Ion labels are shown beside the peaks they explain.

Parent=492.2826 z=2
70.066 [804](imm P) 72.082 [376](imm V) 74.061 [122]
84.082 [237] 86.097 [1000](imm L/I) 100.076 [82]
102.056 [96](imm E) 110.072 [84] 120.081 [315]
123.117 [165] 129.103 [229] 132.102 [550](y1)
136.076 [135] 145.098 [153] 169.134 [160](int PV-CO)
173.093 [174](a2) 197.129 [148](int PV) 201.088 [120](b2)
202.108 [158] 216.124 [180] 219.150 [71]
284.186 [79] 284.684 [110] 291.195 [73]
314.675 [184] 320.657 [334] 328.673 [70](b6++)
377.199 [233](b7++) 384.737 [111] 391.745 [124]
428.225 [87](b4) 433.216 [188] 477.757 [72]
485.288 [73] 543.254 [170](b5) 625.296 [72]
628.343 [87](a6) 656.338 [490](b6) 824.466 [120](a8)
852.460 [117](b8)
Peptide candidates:
1. AEARDIPVL (99%)
Mods: none | Molecular formula: C43H74N12O14 | Theoretical neutral mass: 982.5447 Da | Precursor mass error: +6.0 ppm | Source protein: rRNA methyltransferase 1, mitochondrial (MRM1, Q6IN84) | Location: 92-100 | Species: Homo sapiens | Measured neutral mass: 982.551 Da | Order not fixed by the main ion series: A1-E2, A3-R4

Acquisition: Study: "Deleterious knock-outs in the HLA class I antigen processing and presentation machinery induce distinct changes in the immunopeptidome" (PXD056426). The biological source of the sample is Homo sapiens. The sample: strain: HAP1; material: cultured cells; extract: HLA class I immunopeptides (W6/32 immunoprecipitation). Note that the peptides were measured with no protease digestion. Instrument used: Q Exactive HF. Fragmentation used: HCD.